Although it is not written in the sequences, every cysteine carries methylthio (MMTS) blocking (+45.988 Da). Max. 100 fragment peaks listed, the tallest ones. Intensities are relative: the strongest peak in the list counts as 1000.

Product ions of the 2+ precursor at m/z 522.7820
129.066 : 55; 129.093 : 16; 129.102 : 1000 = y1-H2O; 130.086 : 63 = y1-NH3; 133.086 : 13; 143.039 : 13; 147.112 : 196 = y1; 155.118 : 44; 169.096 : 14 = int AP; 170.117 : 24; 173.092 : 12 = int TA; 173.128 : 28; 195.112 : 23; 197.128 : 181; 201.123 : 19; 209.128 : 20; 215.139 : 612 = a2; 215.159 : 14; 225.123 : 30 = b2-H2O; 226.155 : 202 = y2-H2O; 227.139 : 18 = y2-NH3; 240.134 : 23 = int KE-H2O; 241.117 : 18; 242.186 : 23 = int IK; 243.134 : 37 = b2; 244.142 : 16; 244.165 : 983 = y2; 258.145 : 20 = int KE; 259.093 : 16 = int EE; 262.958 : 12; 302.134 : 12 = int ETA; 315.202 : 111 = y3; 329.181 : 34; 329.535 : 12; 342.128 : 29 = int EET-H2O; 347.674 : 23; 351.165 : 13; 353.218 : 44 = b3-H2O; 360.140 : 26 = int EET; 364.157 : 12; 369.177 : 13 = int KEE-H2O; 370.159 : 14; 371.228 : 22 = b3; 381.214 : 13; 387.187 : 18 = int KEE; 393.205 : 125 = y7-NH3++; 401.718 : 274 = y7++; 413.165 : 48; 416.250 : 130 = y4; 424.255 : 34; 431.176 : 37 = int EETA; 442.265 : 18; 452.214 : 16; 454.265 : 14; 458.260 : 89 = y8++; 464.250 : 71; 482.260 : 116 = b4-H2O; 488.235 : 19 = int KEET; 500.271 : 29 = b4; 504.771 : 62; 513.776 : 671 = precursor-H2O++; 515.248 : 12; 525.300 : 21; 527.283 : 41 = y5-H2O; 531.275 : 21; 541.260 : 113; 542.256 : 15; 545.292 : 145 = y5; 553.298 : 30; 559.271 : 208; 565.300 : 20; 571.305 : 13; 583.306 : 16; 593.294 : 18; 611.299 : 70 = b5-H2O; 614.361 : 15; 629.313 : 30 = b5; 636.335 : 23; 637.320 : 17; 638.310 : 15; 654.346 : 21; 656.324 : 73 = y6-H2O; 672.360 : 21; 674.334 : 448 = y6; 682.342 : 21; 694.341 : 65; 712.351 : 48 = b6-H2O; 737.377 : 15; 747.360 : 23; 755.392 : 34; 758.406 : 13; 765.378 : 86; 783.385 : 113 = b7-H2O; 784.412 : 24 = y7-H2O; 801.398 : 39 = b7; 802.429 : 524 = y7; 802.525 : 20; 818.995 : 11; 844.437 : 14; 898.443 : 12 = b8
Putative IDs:
1. EIKEETAPK: 0.99
Modifications: none
Elemental formula: C45H77N11O17
Calculated monoisotopic mass: 1043.5499 Da
Precursor error: -0.4 ppm
Backbone bonds with an ion: 8 of 8
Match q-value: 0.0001
Organism: Marchantia polymorpha
Observed mass: 1043.549 Da
Residues the ladder does not order: none

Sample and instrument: Sample: Marchantia polymorpha. Proteins were proteolysed with trypsin. Instrument used: Orbitrap Exploris 480. Fragmentation used: HCD.